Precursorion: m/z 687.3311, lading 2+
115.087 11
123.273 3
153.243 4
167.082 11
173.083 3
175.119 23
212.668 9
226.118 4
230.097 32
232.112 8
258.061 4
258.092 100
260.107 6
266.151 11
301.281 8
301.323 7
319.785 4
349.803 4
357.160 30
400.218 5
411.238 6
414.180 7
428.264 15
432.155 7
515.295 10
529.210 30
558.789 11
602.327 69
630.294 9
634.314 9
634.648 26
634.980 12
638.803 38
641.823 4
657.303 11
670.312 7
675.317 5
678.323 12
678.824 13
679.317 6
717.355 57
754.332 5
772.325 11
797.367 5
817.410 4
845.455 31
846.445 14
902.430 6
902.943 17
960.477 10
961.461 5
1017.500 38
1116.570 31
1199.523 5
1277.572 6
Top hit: PC(cam)VGDKDSSPGVR
Conf.: confident
Molecular formula: C55H92N18O21S
Cleavages seen: 10 of 12
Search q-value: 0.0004
Source protein: Aggrecan core protein (ACAN, P16112)
Position in protein: 544-556
Taxon: Homo sapiens
Order not shown by the fragments: P10-V12
Assignments: y1 = 175.119; a2 = 230.097; int C(cam)V-28 = 232.112; b2 = 258.092; int C(cam)V = 260.107; b3 = 357.160; int VGDK = 400.218; y4-17 = 411.238; b4 = 414.180; y4 = 428.264; int C(cam)VGD = 432.155; y5 = 515.295; b5 = 529.210; y11^2 = 558.789; y6 = 602.327; y12-17^2 = 630.294; y12^2 = 638.803; b6 = 657.303; parent-18^2 = 678.323; parent-18^2 M+1 = 678.824; y7 = 717.355; b7 = 772.325; y8 = 845.455; y9 = 960.477; y10 = 1017.500; y11 = 1116.570

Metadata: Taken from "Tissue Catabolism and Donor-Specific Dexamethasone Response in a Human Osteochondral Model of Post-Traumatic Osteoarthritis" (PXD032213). Sample origin: Homo sapiens. Sample details: material: articular cartilage; clinical group: normal (Collins grade 0-1); treatment: no treatment; time: 21 days culture; medium: low-glucose phenol red-free DMEM. The proteins had been digested by trypsin. Fragmentation by HCD; spectra measured on Q Exactive HF-X.